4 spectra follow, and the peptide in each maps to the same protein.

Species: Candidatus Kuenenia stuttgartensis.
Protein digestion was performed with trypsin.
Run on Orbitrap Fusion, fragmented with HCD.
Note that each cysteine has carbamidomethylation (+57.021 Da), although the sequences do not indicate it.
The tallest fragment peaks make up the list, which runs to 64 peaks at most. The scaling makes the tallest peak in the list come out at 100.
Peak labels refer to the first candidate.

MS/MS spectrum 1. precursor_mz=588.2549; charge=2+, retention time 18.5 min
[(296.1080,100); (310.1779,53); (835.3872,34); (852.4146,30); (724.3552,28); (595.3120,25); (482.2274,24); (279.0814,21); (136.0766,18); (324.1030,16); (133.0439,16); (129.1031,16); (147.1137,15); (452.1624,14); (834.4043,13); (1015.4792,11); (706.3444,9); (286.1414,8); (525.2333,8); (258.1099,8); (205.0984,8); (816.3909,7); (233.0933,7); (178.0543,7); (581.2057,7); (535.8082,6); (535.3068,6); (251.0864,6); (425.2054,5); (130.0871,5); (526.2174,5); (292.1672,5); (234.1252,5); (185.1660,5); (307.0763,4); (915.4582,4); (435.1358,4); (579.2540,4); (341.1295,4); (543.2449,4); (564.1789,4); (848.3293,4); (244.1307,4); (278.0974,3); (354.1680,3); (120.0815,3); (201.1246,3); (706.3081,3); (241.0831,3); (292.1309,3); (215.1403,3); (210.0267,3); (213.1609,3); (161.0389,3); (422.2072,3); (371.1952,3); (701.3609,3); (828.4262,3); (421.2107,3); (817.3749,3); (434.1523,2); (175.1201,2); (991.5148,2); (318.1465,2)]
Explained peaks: 129.10 -> y1-H2O | 130.09 -> y1-NH3 | 133.04 -> a1 | 136.08 -> immonium Y | 147.11 -> y1 | 258.11 -> internal-QE | 286.14 -> internal-LGD | 292.13 -> internal-YQ | 292.17 -> y2-H2O | 296.11 -> a2 | 310.18 -> y2 | 324.10 -> b2 | 354.17 -> y6-NH3²⁺ | 371.20 -> internal-QEL | 425.21 -> y3 | 434.15 -> b3-H2O | 435.14 -> b3-NH3 | 452.16 -> b3 | 482.23 -> y4 | 564.18 -> b4-NH3 | 579.25 -> p-H2O²⁺ | 581.21 -> b4 | 595.31 -> y5 | 706.34 -> y6-H2O | 724.36 -> y6 | 834.40 -> y7-H2O | 835.39 -> y7-NH3 | 848.33 -> b7-H2O | 852.41 -> y7 | 1015.48 -> y8
Top candidate: CYQELGDYK
How sure: high, 99%

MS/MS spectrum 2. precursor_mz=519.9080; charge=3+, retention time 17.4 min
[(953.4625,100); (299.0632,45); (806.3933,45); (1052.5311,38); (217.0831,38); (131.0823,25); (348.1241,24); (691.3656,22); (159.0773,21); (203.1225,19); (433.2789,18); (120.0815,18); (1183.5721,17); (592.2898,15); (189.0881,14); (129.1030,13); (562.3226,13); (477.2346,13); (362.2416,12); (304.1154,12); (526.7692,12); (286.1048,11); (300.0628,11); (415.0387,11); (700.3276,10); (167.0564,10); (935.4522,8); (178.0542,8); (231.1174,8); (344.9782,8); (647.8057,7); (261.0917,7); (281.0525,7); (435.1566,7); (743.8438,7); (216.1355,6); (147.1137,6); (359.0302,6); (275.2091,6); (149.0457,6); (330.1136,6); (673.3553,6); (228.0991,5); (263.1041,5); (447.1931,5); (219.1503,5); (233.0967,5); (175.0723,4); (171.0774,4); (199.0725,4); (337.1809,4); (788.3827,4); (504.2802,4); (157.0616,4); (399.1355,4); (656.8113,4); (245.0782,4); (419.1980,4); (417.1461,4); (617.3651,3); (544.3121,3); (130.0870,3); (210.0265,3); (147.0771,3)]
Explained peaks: 120.08 -> immonium F | 129.10 -> y1-H2O | 130.09 -> y1-NH3 | 131.08 -> a2 | 147.08 -> internal-SS-CO | 147.11 -> y1 | 157.06 -> internal-SS-H2O | 159.08 -> b2 | 175.07 -> internal-SS | 189.09 -> internal-SE-CO | 199.07 -> internal-SE-H2O | 203.12 -> internal-MV-CO | 216.14 -> internal-SK | 217.08 -> internal-SE | 228.10 -> b3-H2O | 231.12 -> internal-MV | 233.10 -> internal-EM-CO | 245.08 -> internal-DE | 261.09 -> internal-EM | 263.10 -> internal-FD | 275.21 -> y2 | 286.10 -> internal-SSE-H2O | 304.12 -> internal-SSE | 330.11 -> internal-SEM-H2O | 337.18 -> y6-H2O²⁺ | 348.12 -> internal-SEM | 362.24 -> y3 | 433.28 -> y4 | 435.16 -> internal-SSEM | 447.19 -> internal-SEMV | 477.23 -> y8²⁺ | 526.77 -> y9²⁺ | 544.31 -> y5-H2O | 562.32 -> y5 | 592.29 -> y10²⁺ | 647.81 -> y11-H2O²⁺ | 656.81 -> y11²⁺ | 673.36 -> y6-H2O | 691.37 -> y6 | 700.33 -> y12²⁺ | 743.84 -> y13²⁺ | 788.38 -> y7-H2O | 806.39 -> y7 | 935.45 -> y8-H2O | 953.46 -> y8 | 1052.53 -> y9 | 1183.57 -> y10
Top candidate: ASSEMVFDEEASKK
How sure: high, 99%

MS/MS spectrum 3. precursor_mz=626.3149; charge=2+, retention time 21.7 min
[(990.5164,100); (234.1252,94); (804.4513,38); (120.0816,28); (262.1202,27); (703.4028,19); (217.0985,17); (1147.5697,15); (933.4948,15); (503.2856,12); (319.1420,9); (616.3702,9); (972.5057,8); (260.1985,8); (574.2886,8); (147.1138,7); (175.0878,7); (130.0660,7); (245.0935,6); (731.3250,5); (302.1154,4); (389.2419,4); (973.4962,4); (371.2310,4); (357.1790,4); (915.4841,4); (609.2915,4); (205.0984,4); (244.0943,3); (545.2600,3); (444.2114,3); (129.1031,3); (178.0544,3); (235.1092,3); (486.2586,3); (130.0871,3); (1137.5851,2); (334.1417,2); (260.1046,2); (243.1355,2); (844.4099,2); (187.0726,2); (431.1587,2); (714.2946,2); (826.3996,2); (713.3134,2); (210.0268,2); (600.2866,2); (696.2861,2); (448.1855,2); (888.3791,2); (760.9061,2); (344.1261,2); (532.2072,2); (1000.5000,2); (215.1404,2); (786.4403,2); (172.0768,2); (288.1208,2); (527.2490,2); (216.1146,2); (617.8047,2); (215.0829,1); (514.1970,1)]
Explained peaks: 120.08 -> immonium F | 129.10 -> y1-H2O | 130.09 -> y1-NH3 | 147.11 -> y1 | 187.07 -> internal-GE | 205.10 -> internal-FG | 215.14 -> internal-EI-CO | 234.13 -> a2 | 243.14 -> internal-EI | 244.09 -> internal-NE | 245.09 -> b2-NH3 | 260.20 -> y2 | 262.12 -> b2 | 288.12 -> internal-GET | 302.12 -> b3-NH3 | 319.14 -> b3 | 334.14 -> internal-FGE | 357.18 -> internal-LNE | 371.23 -> y3-H2O | 389.24 -> y3 | 431.16 -> b4-NH3 | 444.21 -> internal-SLNE | 448.19 -> b4 | 486.26 -> y4-NH3 | 503.29 -> y4 | 532.21 -> b5-NH3 | 616.37 -> y5 | 617.80 -> p-NH3²⁺ | 703.40 -> y6 | 786.44 -> y7-H2O | 804.45 -> y7 | 915.48 -> y8-H2O | 933.49 -> y8 | 972.51 -> y9-H2O | 973.50 -> y9-NH3 | 990.52 -> y9 | 1137.59 -> y10
Top candidate: NFGETSLNEIK
How sure: high, 99%

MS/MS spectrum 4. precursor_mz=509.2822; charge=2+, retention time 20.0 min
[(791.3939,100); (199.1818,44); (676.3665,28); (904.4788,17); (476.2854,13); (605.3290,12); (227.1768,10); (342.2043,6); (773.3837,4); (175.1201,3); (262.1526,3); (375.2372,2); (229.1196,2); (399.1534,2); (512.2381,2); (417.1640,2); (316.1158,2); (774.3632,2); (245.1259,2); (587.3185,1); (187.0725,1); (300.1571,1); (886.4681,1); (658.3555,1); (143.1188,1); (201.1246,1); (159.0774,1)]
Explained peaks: 159.08 -> internal-DA-CO | 175.12 -> y1 | 187.07 -> internal-DA | 199.18 -> a2 | 201.12 -> internal-IS | 227.18 -> b2 | 229.12 -> internal-LD | 245.13 -> y2-NH3 | 262.15 -> y2 | 300.16 -> internal-LDA | 316.12 -> internal-DAE | 342.20 -> b3 | 375.24 -> y3 | 417.16 -> internal-DAET | 476.29 -> y4 | 587.32 -> y5-H2O | 605.33 -> y5 | 658.36 -> y6-H2O | 676.37 -> y6 | 773.38 -> y7-H2O | 774.36 -> y7-NH3 | 791.39 -> y7 | 886.47 -> y8-H2O | 904.48 -> y8
Top candidate: LLDAETISR
How sure: high, 99%

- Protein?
  RNA polymerase alpha subunit C-terminal domain-containing protein (KsCSTR_05280, Q1Q053, Kuenenia stuttgartiensis).

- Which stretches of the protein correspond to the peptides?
  LLDAETISR (13-21), CYQELGDYK (101-109), ASSEMVFDEEASKK (273-286), NFGETSLNEIK (335-345).

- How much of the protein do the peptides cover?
  Out of 380 residues, 43; that is 11%.